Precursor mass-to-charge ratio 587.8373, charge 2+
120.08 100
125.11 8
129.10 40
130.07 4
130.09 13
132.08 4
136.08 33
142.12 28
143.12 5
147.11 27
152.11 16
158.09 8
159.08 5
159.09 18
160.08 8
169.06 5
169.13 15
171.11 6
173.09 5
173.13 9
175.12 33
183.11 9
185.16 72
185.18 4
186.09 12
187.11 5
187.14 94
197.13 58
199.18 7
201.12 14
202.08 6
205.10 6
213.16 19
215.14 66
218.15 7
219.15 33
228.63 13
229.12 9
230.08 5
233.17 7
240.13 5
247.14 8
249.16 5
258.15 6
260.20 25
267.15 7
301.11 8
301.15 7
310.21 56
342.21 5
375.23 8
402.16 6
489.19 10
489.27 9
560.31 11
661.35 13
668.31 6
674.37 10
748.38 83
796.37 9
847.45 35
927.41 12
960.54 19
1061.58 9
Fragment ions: a2 = 187.14 | y7 = 748.38 | internal LV-CO = 185.16 | b2 = 215.14 | b2-H2O = 197.13 | b3-H2O = 310.21 | y1-H2O = 129.10 | y8 = 847.45 | y1 = 147.11 | y2 = 260.20 | internal LV = 213.16 | y9 = 960.54 | internal DL-CO = 201.12 | y1-NH3 = 130.09 | y6 = 661.35 | internal AN = 186.09 | y5 = 560.31 | y10 = 1061.58 | y4 = 489.27 | internal DL = 229.12 | internal AN-CO = 158.09 | y3 = 375.23 | internal AND = 301.11 | internal TAND = 402.16 | internal TA = 173.09
Candidate peptides:
- LTLVSTANDLK, 0.99
Formula: C51H91N13O18
Intensity explained: 59%
Backbone bonds with an ion: 10 of 10
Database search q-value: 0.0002
Protein's organism: Gallus gallus
Observed mass: 1173.660 Da

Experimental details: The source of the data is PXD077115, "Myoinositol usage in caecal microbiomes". In terms of species, the sample is from Gallus gallus. Recorded for this sample: material: enrichment culture cell pellet from caecal digesta; treatment: 13C-labelled myo-inositol, 1 mM; dose: 1 mM; time: 8 hour incubation; medium: anaerobic minimal medium, 39 °C. Proteins were proteolysed with trypsin. Fragmentation: HCD; instrument: Q Exactive HF.